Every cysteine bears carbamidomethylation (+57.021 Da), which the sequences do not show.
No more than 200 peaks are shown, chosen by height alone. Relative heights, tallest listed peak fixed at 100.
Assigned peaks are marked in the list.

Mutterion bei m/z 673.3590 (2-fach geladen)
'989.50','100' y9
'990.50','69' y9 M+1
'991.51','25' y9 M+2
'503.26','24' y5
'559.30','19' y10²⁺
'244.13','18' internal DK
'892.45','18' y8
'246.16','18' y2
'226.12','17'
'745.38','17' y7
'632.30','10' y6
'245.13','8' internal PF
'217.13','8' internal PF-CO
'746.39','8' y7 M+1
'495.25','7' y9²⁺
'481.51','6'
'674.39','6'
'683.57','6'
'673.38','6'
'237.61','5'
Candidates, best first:
  LDKPFLEGAEAR | 0.99
Precursor error: -0.2 ppm
Cleavages seen: 7 of 11
Order not fixed by the main ion series: L1-D2, G8-E10, A11-R12

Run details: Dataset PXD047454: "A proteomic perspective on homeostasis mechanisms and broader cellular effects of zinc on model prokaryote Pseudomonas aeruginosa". Species: Pseudomonas aeruginosa PAO1. Conditions of this sample: material: cells; medium: M9 minimal medium; time: 16 h (mid-log phase). Digested with trypsin. Mass spectrometer: Q Exactive.